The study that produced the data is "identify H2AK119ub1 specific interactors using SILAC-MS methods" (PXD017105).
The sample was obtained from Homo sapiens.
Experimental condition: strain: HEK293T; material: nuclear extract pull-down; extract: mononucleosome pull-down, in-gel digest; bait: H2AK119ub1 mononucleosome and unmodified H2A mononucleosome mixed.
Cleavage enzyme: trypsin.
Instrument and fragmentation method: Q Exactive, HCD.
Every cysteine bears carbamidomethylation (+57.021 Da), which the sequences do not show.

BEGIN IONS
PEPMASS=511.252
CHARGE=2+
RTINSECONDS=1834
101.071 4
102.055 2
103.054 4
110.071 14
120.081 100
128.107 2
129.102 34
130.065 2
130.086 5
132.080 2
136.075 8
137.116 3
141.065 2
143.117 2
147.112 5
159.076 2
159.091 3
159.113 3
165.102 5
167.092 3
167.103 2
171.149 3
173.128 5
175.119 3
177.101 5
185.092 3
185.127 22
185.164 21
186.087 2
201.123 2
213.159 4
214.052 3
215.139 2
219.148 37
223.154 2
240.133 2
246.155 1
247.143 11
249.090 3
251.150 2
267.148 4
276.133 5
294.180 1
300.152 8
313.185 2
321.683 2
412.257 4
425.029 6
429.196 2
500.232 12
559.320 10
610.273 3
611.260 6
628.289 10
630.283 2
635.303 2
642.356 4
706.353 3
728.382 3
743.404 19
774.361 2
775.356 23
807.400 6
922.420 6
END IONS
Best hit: VFFQAEDR[+10.0083]
Match confidence: 0.99
Close rivals: none close
PTMs: a heavy SILAC label on R8
Molecular formula: C40[13C]6H66N8[15N]4O14
Monoisotopic mass: 1020.4904 Da
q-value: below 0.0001
Protein: Activator of basal transcription 1 (ABT1, Q9ULW3)
Neutral mass: 1020.489 Da
Peak assignments:
| m/z | ion |
|---|---|
| 101.071 | imm(Q) |
| 102.055 | imm(E) |
| 120.081 | imm(F) |
| 185.127 | y1 |
| 219.148 | a2 |
| 247.143 | b2 |
| 276.133 | internal FQ |
| 300.152 | y2 |
| 429.196 | y3 |
| 500.232 | y4 |
| 610.273 | y5-H2O |
| 611.260 | y5-NH3 |
| 628.289 | y5 |
| 775.356 | y6 |
| 922.420 | y7 |